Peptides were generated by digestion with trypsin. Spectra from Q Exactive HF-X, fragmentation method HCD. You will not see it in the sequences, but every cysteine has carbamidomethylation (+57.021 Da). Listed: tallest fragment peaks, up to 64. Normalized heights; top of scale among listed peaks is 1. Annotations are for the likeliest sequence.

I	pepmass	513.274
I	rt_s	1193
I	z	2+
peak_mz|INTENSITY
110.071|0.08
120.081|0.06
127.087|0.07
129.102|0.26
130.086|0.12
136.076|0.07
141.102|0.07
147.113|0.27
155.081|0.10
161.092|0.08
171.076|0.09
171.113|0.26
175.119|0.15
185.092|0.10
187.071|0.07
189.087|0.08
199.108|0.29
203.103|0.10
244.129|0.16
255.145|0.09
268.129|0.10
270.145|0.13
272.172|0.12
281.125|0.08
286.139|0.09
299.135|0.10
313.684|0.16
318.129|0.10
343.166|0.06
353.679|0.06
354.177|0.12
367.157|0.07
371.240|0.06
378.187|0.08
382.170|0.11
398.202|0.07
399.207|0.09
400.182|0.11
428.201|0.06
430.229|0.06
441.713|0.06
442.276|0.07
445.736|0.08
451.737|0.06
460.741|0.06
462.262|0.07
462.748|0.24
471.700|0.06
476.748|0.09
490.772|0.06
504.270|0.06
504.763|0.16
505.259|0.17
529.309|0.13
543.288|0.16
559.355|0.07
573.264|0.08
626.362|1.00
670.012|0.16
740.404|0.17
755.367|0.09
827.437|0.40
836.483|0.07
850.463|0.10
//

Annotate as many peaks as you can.
175.12 is y1 | 272.17 is y2 | 371.24 is y3 | 442.28 is y4 | 529.31 is y5 | 626.36 is y6 | 313.68 is y6++ | 740.40 is y7 | 827.44 is y8 | 462.75 is y9++ | 199.11 is b2 | 286.14 is b3 | 400.18 is b4 | 255.15 is y2-NH3 | 268.13 is b3-H2O | 382.17 is b4-H2O | 171.11 is a2 | 504.27 is prec-H2O++ | 504.76 is prec-NH3++ | 185.09 is PS internal | 281.13 is PSN-H2O internal | 299.14 is PSN internal

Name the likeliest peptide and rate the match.
1. TPSNPSAVPR (prob. 99%)

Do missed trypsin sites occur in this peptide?
No missed sites.